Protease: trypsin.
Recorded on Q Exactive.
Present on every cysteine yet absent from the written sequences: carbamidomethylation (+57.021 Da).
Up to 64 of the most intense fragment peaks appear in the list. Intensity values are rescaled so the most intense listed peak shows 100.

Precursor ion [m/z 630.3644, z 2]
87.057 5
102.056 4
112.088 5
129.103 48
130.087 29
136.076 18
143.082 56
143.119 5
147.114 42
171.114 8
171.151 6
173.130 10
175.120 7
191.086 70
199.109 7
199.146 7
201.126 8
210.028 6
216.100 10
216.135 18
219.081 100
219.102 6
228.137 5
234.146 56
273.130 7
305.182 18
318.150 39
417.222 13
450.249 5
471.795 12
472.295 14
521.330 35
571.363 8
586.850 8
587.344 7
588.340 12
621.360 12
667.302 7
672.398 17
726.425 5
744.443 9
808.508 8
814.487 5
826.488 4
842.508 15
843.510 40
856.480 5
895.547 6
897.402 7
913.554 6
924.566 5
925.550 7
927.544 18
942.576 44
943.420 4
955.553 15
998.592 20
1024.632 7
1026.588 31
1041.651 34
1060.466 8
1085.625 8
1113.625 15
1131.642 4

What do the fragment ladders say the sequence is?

The precursor appears at m/z 630.3644 with charge 2+; its neutral mass is 1258.714 Da.

y-ion series, C-terminus onward, starting at 19.018 (water plus a proton):
y1 147.114: +128.096 = K
y2 234.146: +87.032 = S
y3 305.182: +71.036 = A
y ion 588.340: +283.158 = an unassigned stretch
y ion 744.443: +156.103 = R
y ion 843.510: +99.067 = V
y ion 942.576: +99.066 = V
y ion 1041.651: +99.075 = V
Remainder from the last y ion to MH+: 218.07 = a gap consistent with A + M(+15.99), or M + S

Take a proton (1.007) as the start and read the b series from the N-terminus:
b2 219.081: +218.074 = a gap consistent with A + M(+15.99), or M + S
b3 318.150: +99.069 = V
b4 417.222: +99.072 = V
b6 672.398: +255.176 = a gap consistent with R + V
b8 856.480: +184.082 = a gap consistent with P + S
b9 955.553: +99.073 = V
b10 1026.588: +71.035 = A
b11 1113.625: +87.037 = S
What is left from the last b ion to MH+ less water: 128.09 = K

The steps fix [gap 218.074]VVVR[gap 184.082]VASK, where a mass stands for residues that they leave open.

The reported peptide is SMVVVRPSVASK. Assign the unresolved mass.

218.074 = SM (calculated 218.073)
184.082 = PS (calculated 184.085)
The peptide's calculated mass is 1258.707 Da.

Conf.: almost certain
What each peak is: [(112.088, "imm. R-NH3"), (129.103, "y1-H2O"), (130.087, "y1-NH3"), (143.119, "internal VA-CO"), (147.114, "y1"), (171.114, "internal VA"), (171.151, "internal VV-CO"), (191.086, "a2"), (199.146, "internal VV"), (216.135, "y2-H2O"), (219.081, "b2"), (234.146, "y2"), (305.182, "y3"), (318.150, "b3"), (417.222, "b4"), (471.795, "y9(2+)"), (472.295, "y9(2+) isotope"), (521.330, "y10(2+)"), (586.850, "y11(2+)"), (588.340, "y6"), (621.360, "prec-H2O(2+)"), (672.398, "b6"), (726.425, "y7-H2O"), (744.443, "y7"), (826.488, "y8-NH3"), (843.510, "y8"), (856.480, "b8"), (924.566, "y9-H2O"), (925.550, "y9-NH3"), (942.576, "y9"), (955.553, "b9"), (998.592, "a10"), (1024.632, "y10-NH3"), (1026.588, "b10"), (1041.651, "y10"), (1085.625, "a11"), (1113.625, "b11")]